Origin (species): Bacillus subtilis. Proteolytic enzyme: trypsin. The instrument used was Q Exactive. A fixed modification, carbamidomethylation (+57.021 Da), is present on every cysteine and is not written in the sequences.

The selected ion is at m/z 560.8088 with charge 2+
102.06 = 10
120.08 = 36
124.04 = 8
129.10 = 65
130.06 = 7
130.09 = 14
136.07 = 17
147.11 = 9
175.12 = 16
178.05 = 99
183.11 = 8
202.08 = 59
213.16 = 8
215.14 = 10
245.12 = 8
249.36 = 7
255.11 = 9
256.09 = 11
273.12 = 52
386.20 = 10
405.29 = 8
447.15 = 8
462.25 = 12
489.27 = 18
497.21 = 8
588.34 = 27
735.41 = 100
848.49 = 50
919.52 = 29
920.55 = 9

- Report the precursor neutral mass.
  Take the m/z, subtract 1.00728, multiply what remains by 2, and you get 1119.603 Da.

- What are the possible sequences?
  NSAIFVNISR, probability 0.99

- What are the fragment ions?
  120.08 = immonium F, 175.12 = y1, 202.08 = b2, 245.12 = a3, 255.11 = b3-18, 256.09 = b3-17, 273.12 = b3, 386.20 = b4, 489.27 = y4, 588.34 = y5, 735.41 = y6, 848.49 = y7, 919.52 = y8

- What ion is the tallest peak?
  m/z 735.41, ion y6, the last 6 residues (FVNISR), charge 1+.

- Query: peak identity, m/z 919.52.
  The signal at m/z 919.52 corresponds to y8, namely the last 8 residues (AIFVNISR), charge 1+.

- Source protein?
  Probable 2-ketogluconate reductase (yvcT, O32264), residues 231 to 240.

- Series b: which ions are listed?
  b2, b3 and b4.